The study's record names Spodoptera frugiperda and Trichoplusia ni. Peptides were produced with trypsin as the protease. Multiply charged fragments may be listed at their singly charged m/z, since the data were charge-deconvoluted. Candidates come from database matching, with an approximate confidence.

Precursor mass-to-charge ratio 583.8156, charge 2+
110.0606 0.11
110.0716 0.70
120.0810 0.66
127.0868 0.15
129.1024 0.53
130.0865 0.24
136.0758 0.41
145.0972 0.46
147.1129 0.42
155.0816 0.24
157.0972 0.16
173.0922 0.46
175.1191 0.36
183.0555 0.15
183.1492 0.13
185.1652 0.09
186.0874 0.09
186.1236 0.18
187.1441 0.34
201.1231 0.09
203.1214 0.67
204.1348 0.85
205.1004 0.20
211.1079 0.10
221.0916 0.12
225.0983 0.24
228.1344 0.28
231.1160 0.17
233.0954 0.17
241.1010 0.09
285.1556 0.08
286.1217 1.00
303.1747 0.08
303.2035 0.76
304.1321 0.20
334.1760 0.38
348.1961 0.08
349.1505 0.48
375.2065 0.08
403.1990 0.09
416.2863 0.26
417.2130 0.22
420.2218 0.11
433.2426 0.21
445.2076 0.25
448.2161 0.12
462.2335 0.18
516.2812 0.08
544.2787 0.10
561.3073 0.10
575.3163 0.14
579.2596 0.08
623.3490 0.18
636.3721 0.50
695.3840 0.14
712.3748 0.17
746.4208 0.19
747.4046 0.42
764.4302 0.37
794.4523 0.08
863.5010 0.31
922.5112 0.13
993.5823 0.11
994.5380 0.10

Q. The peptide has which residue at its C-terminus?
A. Lysine (K).

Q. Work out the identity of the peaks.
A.
y1: 147.1129
y2: 204.1348
y3: 303.2035
y4: 416.2863
y6: 636.3721
y7: 764.4302
y8: 863.5010
y9: 994.5380
b2: 173.0922
b3: 304.1321
b4: 403.1990
y1-H2O: 129.1024
y1-NH3: 130.0865
y2-H2O: 186.1236
y7-NH3: 747.4046
b2-H2O: 155.0816
b3-H2O: 286.1217
a2: 145.0972
a4: 375.2065
int. VG: 157.0972
int. QG: 186.0874
int. MV-CO: 203.1214
int. TM-CO: 205.1004
int. GY: 221.0916
int. VQ: 228.1344
int. MV: 231.1160
int. TM: 233.0954
int. VQG: 285.1556
int. GYI: 334.1760
int. QGY: 349.1505
int. GYIV: 433.2426
int. VQGY: 448.2161
int. QGYI: 462.2335
Imm-Y: 136.0758

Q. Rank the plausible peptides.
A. ATMVQGYIVGK (99%)

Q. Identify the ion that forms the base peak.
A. The peak at m/z 286.1217 is the ion b3-H2O, which here means the first 3 residues (ATM), charge 1+ after loss of water.

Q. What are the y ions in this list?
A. y1, y2, y3, y4, y6, y7, y8 and y9.